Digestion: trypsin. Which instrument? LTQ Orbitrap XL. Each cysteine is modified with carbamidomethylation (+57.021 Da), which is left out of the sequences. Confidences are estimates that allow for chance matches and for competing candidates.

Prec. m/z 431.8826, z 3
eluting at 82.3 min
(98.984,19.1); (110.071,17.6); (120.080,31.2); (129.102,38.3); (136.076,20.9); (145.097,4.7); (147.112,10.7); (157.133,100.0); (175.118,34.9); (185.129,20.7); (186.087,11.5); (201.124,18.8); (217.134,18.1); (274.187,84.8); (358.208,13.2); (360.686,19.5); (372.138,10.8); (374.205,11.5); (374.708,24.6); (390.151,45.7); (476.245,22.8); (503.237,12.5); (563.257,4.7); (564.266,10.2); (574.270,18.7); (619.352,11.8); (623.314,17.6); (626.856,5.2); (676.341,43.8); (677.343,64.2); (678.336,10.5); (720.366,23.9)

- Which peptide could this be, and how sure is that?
  - DHHLAPFSDVR	0.99

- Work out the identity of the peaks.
  - int. LA-CO, 157.133
- y(2), 274.187
- b(3), 390.151
- y(1), 175.118
- immonium F, 120.080
- y(6), 720.366
- y(4), 476.245
- int. LA, 185.129
- y(6)²⁺, 360.686
- b(5), 574.270
- y(5), 623.314
- immonium H, 110.071
- b(4), 503.237
- b(3)-H2O, 372.138

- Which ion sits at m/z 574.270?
  The ion observed at m/z 574.270 is b(5). It represents the first 5 residues (DHHLA), charge 1+.

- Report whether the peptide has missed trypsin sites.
  None.

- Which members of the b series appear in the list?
  b3, b4 and b5.